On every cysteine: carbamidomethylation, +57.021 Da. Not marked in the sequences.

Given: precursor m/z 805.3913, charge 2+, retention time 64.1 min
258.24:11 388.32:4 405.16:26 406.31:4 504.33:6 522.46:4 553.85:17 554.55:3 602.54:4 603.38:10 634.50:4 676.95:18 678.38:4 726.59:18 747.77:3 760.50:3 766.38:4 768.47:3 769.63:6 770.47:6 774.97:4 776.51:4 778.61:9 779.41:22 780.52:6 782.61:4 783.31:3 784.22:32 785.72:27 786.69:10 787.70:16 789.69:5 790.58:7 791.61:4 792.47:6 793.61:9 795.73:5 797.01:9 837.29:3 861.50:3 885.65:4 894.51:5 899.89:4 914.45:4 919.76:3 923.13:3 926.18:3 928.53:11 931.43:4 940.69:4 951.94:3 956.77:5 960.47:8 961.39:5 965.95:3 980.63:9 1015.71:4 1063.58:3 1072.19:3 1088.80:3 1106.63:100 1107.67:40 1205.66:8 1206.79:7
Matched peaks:
* 522.46 = y4
* 779.41 = y6
* 894.51 = y7
* 1106.63 = y9
* 553.85 = y9++
* 1205.66 = y10
* 603.38 = y10++
* 676.95 = y11++
* 726.59 = y12++
* 258.24 = b2
* 405.16 = b3
* 406.31 = b3 isotope
* 780.52 = y6 isotope
* 1107.67 = y9 isotope
* 1206.79 = y10 isotope
Suggested sequence: [+43.0058]-DVFVPDDKEEFVK - leaning, 80%
Measured neutral mass: 1608.768 Da

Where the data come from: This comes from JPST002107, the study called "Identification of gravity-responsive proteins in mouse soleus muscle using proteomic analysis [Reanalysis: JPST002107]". The sample was sourced from Mus musculus. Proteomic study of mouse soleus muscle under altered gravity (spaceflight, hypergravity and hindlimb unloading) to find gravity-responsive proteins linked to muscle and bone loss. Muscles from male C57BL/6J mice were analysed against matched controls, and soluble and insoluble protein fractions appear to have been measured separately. Experimental condition: strain: C57BL/6J; material: soleus muscle; treatment: hindlimb unloading. enzyme=trypsin. Mass spectrometer: LTQ Orbitrap Elite. The fragment scans are low resolution (about ±0.5 m/z).